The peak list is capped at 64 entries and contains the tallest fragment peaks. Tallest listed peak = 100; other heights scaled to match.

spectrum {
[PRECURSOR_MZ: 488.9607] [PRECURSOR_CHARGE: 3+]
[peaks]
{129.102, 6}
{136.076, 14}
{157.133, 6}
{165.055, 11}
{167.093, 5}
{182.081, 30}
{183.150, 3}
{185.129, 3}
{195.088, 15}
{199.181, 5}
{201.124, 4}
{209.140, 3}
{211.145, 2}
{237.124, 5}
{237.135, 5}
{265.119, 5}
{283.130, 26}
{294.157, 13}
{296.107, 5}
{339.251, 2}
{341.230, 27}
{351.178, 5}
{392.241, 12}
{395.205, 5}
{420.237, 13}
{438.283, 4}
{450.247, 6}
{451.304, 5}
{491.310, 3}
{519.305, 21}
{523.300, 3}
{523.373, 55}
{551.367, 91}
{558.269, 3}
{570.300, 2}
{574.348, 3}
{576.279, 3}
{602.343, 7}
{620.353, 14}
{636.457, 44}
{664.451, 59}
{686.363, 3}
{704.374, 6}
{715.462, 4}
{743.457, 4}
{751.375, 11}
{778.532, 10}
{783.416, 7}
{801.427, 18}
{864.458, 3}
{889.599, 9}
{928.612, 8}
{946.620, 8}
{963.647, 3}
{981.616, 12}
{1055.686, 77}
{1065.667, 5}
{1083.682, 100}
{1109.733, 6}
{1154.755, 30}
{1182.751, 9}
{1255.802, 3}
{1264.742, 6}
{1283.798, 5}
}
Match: ALRPLLPKGHVTY (very high, 99%)
PTMs: none
Share of listed intensity explained: 84%
Bonds covered: 11 of 12
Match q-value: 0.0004
Neutral mass: 1463.860 Da
Residues the ladder does not order: A1-L2
Marked peaks:
* 136.076 = Y immonium
* 157.133 = a2
* 167.093 = int. GH-CO
* 182.081 = y1
* 183.150 = int. PL-CO
* 185.129 = b2
* 195.088 = int. GH
* 201.124 = int. VT
* 209.140 = int. HV-CO
* 211.145 = int. PL
* 237.135 = int. HV
* 265.119 = y2-H2O
* 283.130 = y2
* 294.157 = int. GHV
* 341.230 = b3
* 395.205 = int. GHVT
* 420.237 = int. PKGH
* 438.283 = b4
* 519.305 = int. PKGHV
* 523.373 = a5
* 551.367 = b5
* 558.269 = y5-H2O
* 576.279 = y5
* 620.353 = int. PKGHVT
* 636.457 = a6
* 664.451 = b6
* 686.363 = y6-H2O
* 704.374 = y6
* 783.416 = y7-H2O
* 801.427 = y7
* 889.599 = b8
* 928.612 = b9-H2O
* 946.620 = b9
* 1055.686 = a10
* 1065.667 = b10-H2O
* 1083.682 = b10
* 1154.755 = a11
* 1182.751 = b11
* 1255.802 = a12
* 1283.798 = b12

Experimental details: Organism of origin: Caenorhabditis elegans. Sample conditions: strain: syp-4::ha(ie29); gfp::cosa-1(meIs8); genotype: HA-tagged SYP-4, GFP-tagged COSA-1; material: meiotic nuclei from germline; time: young adult (48 hours after L1); medium: peptone-enriched nematode growth medium with E. coli OP50; treatment: bait: anti-HA antibody (SYP-4::HA); extract: anti-HA immunoprecipitation, in-gel digestion. Digestion: chymotrypsin.